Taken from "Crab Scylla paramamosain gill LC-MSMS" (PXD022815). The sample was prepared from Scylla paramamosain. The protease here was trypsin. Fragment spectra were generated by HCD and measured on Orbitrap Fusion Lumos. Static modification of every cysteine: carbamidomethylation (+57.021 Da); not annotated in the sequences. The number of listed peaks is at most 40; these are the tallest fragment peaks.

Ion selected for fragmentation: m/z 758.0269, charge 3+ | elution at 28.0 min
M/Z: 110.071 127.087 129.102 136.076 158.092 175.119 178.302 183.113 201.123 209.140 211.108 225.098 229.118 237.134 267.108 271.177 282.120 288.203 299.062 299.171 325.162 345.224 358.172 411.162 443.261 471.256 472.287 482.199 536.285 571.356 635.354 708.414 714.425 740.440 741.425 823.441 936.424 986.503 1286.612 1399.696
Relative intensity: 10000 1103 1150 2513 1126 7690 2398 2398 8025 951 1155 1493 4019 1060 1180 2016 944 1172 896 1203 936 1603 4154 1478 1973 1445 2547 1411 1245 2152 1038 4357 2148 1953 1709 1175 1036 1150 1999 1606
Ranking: {"EVVAGSHELGQDYDHVTM[Oxidation]LR": "90%"}
Mods: oxidation on M18 | Formula: C96H150N28O34S | Error: -0.1 ppm | Share of listed intensity explained: 71% | Bond coverage: 5 of 19 | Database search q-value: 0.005 | From protein: Spectrin beta chain (O3P69_005118, A0AAW0UD94) | Location: 1719-1738 | Organism: Scylla paramamosain | Observed mass: 2271.059 Da
Fragment annotation:
* 110.071 = immonium H
* 136.076 = immonium Y
* 158.092 = y1-NH3
* 175.119 = y1
* 201.123 = a2
* 209.140 = internal HV-CO
* 211.108 = b2-H2O
* 225.098 = internal SH
* 229.118 = b2
* 237.134 = internal HV
* 267.108 = internal HE
* 271.177 = y2-NH3
* 282.120 = internal GSH
* 288.203 = y2
* 299.171 = internal LGQ
* 411.162 = internal GSHE
* 472.287 = y4-CH4SO
* 536.285 = y4
* 571.356 = y5-CH4SO
* 635.354 = y5
* 708.414 = y6-CH4SO
* 823.441 = y7-CH4SO
* 986.503 = y8-CH4SO
* 1286.612 = y11-CH4SO
* 1399.696 = y12-CH4SO